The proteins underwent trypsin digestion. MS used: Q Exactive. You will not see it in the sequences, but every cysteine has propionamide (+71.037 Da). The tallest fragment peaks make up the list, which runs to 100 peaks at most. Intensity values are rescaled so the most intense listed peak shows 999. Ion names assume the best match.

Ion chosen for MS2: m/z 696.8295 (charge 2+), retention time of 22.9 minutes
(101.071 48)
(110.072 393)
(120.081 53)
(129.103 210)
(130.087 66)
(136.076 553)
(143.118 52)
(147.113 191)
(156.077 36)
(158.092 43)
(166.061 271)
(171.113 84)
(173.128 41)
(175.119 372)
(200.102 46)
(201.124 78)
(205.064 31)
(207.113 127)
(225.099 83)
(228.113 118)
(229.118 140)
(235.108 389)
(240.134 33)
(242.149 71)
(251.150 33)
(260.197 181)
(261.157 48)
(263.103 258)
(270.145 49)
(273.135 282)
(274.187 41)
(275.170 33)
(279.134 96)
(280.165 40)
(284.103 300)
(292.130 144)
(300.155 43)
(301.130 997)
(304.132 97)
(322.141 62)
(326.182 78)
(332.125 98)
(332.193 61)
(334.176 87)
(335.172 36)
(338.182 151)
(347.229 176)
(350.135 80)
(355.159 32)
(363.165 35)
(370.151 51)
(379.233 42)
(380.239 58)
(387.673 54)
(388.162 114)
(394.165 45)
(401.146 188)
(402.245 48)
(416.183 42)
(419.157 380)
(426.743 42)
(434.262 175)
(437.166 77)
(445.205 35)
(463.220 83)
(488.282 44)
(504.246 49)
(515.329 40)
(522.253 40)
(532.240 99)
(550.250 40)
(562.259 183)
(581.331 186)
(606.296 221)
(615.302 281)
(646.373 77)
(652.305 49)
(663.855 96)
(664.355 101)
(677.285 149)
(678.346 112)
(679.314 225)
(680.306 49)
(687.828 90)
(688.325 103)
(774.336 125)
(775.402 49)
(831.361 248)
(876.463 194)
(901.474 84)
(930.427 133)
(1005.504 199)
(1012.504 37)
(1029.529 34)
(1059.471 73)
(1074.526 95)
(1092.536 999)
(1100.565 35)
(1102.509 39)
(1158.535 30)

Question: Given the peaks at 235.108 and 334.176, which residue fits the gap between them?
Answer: Spacing 99.068 -> valine (V), residue mass 99.068.

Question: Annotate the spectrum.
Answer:
| m/z | ion |
|---|---|
| 175.12 | y1+ +R |
| 562.26 | y5+ |
| 677.29 | y6+ +N[+0.9840] |
| 774.34 | y7+ +P |
| 387.67 | y7++ |
| 831.36 | y8+ +G |
| 416.18 | y8++ |
| 930.43 | y9+ +V |
| 1059.47 | y10+ +E |
| 1158.54 | y11+ +V |
| 235.11 | b2+ +YA |
| 334.18 | b3+ +V |
| 463.22 | b4+ +E |
| 158.09 | y1-NH3+ |
| 445.21 | b4-H2O+ |
| 207.11 | a2+ |
| 300.16 | int. AVE |
| 101.07 | imm. Q |
| 136.08 | imm. Y |

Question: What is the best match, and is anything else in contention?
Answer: YAVEVGPN[+0.9840]GQSDR
ID confidence: probable

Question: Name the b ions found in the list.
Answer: b2, b3 and b4.